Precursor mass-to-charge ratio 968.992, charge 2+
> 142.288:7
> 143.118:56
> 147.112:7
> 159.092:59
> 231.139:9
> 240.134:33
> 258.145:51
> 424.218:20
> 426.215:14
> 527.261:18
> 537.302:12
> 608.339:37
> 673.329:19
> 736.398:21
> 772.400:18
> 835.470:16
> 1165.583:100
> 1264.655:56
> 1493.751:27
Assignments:
y1 +K	147.112
y3 +NY	424.218
y4 +L	537.302
y5 +A	608.339
y6 +Q	736.398
y7 +V	835.470
y10 +SNE	1165.583
y11 +V	1264.655
y13 +TQ	1493.751
b2 +(cam)-LS	258.145
b5 +WTQ	673.329
b6 +V	772.400
b2-H2O	240.134
b3-H2O	426.215
b4-H2O	527.261
a1	143.118
immonium W	159.092
Proposed sequence: (cam)-LSWTQVSNEVQALNYK
Assignment confidence: 0.65
Observed mass: 1935.969 Da

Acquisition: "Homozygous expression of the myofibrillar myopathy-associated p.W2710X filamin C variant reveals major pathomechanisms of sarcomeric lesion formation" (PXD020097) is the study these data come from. The sample material stems from Mus musculus. Conditions of this sample: material: soleus muscle fiber sarcoplasm, laser-microdissected; extract: tryptic digest. Proteins were subjected to digestion with trypsin. The measurements were made on Q Exactive.